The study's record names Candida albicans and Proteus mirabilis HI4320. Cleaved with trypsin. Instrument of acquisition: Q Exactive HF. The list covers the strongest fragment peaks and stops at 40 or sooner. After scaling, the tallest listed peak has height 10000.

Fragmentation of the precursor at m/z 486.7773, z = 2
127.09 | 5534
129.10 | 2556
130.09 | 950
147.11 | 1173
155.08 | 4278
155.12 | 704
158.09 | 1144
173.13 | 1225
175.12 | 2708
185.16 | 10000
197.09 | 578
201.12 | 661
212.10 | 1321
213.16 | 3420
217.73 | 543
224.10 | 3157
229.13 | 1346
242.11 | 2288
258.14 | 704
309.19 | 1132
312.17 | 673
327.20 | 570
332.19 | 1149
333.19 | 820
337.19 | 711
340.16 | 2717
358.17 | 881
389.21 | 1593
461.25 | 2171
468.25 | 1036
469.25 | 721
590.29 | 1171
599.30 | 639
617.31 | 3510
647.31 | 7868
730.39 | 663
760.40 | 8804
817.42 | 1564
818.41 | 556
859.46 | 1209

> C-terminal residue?
Arginine, written R.

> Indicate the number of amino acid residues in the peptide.
Length: 9 residues.

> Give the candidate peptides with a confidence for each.
1. IVIGEQSAR, 99%

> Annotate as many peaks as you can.
m/z 175.12: y1
m/z 333.19: y3
m/z 461.25: y4
m/z 590.29: y5
m/z 647.31: y6
m/z 760.40: y7
m/z 859.46: y8
m/z 213.16: b2
m/z 158.09: y1-17
m/z 229.13: y2-17
m/z 185.16: a2
Probable second peptide in the scan: GPSIMPGGQK, charge 2, m/z 486.25; its peaks: y1 147.11, b2 155.08, b3 242.11, y3 332.19, y4 389.21, y6 617.31, y7 730.39, y8 817.42